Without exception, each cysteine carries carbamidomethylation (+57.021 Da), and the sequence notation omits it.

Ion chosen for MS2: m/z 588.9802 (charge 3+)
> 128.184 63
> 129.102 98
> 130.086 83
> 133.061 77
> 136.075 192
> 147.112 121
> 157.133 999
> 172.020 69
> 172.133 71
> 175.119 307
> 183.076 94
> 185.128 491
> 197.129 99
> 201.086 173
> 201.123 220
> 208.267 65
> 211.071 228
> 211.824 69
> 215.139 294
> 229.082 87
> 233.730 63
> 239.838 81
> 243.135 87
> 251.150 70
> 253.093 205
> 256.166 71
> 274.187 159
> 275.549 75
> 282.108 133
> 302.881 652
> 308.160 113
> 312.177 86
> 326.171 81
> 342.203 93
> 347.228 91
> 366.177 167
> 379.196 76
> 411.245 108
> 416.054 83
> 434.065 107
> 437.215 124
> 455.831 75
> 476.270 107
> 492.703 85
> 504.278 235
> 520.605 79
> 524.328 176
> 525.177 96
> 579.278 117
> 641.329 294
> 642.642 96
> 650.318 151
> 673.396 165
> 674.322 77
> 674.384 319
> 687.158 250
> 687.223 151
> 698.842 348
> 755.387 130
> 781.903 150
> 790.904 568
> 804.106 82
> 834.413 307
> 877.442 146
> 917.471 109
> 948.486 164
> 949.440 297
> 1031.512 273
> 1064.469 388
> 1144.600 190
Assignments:
- 147.112: y1
- 673.396: y5
- 917.471: y7
- 1031.512: y8
- 1144.600: y9
- 641.329: y10^2+
- 698.842: y11^2+
- 755.387: y12^2+
- 790.904: y13^2+
- 185.128: b2
- 256.166: b3
- 129.102: y1-18
- 130.086: y1-17
- 781.903: y13-18^2+
- 157.133: a2
- 366.177: internal IDH
- 437.215: internal AIDH
Putative peptide: ALAIDHLNEDQLREK
ID confidence: high, 99%
Molecular formula: C75H125N23O26
Theoretical neutral mass: 1763.9166 Da
Precursor error: +1.2 ppm
Share of listed intensity explained: 36%
Backbone bonds with an ion: 9 of 14
From protein: Troponin T, cardiac muscle (Tnnt2, P50752)
Neutral mass: 1763.919 Da
Residues whose order the peaks leave open: A1-L2, E9-D10, Q11-E14

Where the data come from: Derived from Mus musculus. The sample: treatment: IgG control pull-down. The sample was digested using trypsin. Note that the data were acquired on Q Exactive with HCD fragmentation.